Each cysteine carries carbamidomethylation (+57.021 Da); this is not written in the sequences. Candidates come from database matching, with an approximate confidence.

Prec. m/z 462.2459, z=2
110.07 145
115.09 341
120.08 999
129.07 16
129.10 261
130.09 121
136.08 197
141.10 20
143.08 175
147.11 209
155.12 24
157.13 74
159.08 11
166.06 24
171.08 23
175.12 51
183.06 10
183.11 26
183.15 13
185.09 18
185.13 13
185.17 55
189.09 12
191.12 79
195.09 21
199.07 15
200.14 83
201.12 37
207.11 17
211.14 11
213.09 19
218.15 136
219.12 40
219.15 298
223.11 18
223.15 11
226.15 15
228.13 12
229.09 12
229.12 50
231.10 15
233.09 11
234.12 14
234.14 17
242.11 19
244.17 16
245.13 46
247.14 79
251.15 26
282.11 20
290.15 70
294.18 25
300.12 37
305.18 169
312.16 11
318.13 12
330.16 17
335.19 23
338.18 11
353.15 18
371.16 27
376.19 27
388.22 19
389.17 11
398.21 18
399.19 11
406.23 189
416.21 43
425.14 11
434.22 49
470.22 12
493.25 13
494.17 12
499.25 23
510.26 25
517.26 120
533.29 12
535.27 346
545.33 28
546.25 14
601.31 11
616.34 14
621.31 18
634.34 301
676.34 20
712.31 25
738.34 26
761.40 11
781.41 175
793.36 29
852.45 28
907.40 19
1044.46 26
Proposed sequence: AAFVETSAK
Estimated confidence: almost certain, 99%
Molecular formula: C41H66N10O14
Explained intensity: 72%
Cleavages seen: 8 of 8
Observed mass: 922.477 Da
Residues the ladder does not order: none
Explained peaks: y1 = 147.11; y2 = 218.15; y3 = 305.18; y4 = 406.23; y5 = 535.27; y6 = 634.34; y7 = 781.41; y8 = 852.45; b2 = 143.08; b3 = 290.15; y1-18 = 129.10; y1-17 = 130.09; y2-18 = 200.14; y2-17 = 201.12; y4-18 = 388.22; y5-18 = 517.26; a2 = 115.09; SA internal = 159.08; TS-18 internal = 171.08; TS internal = 189.09; ET-18 internal = 213.09; FV-28 internal = 219.15; VE internal = 229.12; ET internal = 231.10; FV internal = 247.14; ETS-18 internal = 300.12; VET-18 internal = 312.16; ETS internal = 318.13; VET internal = 330.16; FVE internal = 376.19; ETSA internal = 389.17; Imm-F = 120.08

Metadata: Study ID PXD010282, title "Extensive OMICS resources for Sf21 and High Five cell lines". Organisms in this study: Spodoptera frugiperda and Trichoplusia ni. Conditions of this sample: strain: Sf21; material: cells; extract: tryptic peptides, high pH reversed-phase prefractionated; method: MaxQuant Andromeda peak list, HCD FTMS. The peptides come from proteins digested with trypsin. Charge deconvolution was applied to those fragments whose charge was readable.